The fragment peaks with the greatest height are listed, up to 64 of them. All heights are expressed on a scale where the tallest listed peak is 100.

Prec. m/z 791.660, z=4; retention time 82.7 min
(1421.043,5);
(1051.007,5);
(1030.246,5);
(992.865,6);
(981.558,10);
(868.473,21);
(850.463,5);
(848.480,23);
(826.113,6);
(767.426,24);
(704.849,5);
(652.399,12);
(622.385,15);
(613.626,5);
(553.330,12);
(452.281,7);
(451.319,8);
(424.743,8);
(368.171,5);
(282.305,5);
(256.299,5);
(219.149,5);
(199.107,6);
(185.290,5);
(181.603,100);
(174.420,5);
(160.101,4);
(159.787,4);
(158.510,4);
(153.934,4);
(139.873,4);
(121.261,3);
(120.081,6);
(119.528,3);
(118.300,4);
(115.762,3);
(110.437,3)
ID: (tmtpro)-FTVDTISAGQGDVMVFVEDPEGNK(tmtpro)
Certainty: fairly high, 90%
Modifications: a TMTpro tag on the N-terminus and a TMTpro tag on K24
Formula: C127[13C]14H221N29[15N]4O46S
Theoretical neutral mass: 3162.6040 Da
Explained intensity: 42%
Protein's organism: Mus musculus
Neutral mass: 3162.611 Da
Fragment ions:
451.319 y1
622.385 y3
848.480 y5
424.743 y5(2+)
452.281 b1
553.330 b2
652.399 b3
767.426 b4
868.473 b5
981.558 b6
850.463 b5-H2O
120.081 immonium F

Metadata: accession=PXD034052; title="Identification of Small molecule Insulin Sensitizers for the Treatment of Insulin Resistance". Sample: Mus musculus. Reduction, alkylation, SP3 cleanup, trypsin/Lys-C digestion, TMTpro-16plex labelling, pooling, basic pH reverse-phase fractionation (24 fractions, 12 analysed), stage-tip desalting, LC-MS/MS on Orbitrap Eclipse. Sample conditions: multiplex: pooled TMTpro-16plex channels of mixed experimental conditions. Proteins were proteolysed with trypsin. Peptides were fragmented with HCD and the spectra were recorded on Orbitrap Eclipse.